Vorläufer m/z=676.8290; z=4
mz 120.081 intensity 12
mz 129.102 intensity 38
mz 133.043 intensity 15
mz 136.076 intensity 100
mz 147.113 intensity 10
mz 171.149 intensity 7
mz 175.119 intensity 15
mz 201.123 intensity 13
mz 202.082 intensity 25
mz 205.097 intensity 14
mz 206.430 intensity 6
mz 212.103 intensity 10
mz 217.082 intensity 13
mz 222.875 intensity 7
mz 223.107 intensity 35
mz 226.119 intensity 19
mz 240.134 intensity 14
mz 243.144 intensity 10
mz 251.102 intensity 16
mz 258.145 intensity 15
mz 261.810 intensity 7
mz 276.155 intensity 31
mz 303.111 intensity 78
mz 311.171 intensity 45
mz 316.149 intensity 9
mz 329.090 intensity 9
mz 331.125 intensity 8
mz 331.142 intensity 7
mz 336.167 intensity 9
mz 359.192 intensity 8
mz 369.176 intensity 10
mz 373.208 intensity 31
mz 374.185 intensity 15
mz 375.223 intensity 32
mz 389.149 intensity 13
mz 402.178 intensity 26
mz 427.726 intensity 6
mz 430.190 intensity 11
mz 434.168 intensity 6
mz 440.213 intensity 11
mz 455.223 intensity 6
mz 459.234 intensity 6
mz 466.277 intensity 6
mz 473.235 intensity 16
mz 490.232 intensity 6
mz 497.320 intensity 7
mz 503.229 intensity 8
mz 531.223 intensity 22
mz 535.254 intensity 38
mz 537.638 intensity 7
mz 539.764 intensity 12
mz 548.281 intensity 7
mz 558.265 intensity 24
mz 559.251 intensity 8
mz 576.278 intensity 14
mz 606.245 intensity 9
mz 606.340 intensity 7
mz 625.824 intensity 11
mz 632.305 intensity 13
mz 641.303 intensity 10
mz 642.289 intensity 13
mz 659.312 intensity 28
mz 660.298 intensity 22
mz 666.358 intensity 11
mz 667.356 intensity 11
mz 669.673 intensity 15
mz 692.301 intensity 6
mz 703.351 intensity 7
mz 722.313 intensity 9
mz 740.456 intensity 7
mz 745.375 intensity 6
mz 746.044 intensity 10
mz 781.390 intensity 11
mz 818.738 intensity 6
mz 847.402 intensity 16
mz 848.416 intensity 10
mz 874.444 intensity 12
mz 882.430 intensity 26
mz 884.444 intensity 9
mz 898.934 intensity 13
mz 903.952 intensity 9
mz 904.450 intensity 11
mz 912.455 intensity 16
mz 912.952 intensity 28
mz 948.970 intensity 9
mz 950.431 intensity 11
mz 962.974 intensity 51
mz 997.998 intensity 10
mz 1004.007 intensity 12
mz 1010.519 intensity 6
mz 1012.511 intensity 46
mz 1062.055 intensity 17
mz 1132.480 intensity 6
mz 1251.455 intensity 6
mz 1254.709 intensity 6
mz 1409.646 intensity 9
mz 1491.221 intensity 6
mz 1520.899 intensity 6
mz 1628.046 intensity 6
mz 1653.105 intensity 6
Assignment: YSNSEVVTGSGRQEAQKTDAEYRK as its M+1 isotope (confidence 0.85)
Modified residues: none | Elemental formula: C112H179N35O43 | Theoretical neutral mass: 2702.2896 Da | Bond coverage: 11 of 23 | Species: Homo sapiens | Order not shown by the fragments: Y1-S2, N3-E5, G9-Q16, A20-E21, Y22-R23
Fragment assignments: 147.113 = y1+ +K, 466.277 = y3+ +YR, 666.358 = y5+ +AE, 781.390 = y6+ +D, 882.430 = y7+ +T, 1010.519 = y8+ +K, 912.455 = y16++, 962.974 = y17++ +T, 1012.511 = y18++ +V, 1062.055 = y19++ +V, 251.102 = b2+ +YS, 847.402 = b16++, 129.102 = y1-H2O+, 903.952 = y16-NH3++, 1004.007 = y18-NH3++, 434.168 = b4-H2O+, 223.107 = a2+, 202.082 = internal-GSG, 240.134 = internal-VTG-H2O, 258.145 = internal-VTG, 316.149 = internal-SEV, 331.125 = internal-NSE, 430.190 = internal-NSEV, 473.235 = internal-QKTD, 136.076 = Y immonium, 667.356 = y5+ iso1, 904.450 = y16-NH3++ iso1, 912.952 = y16++ iso1

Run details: This sample is of Homo sapiens origin. Sample conditions: clinical group: histologically normal; time: fetal; material: ovary; extract: basic reversed-phase peptide fractionation; method: basic reversed-phase fractionation, LTQ Orbitrap Elite; fraction: 23. The peptides result from digestion with trypsin. Ions fragmented via HCD.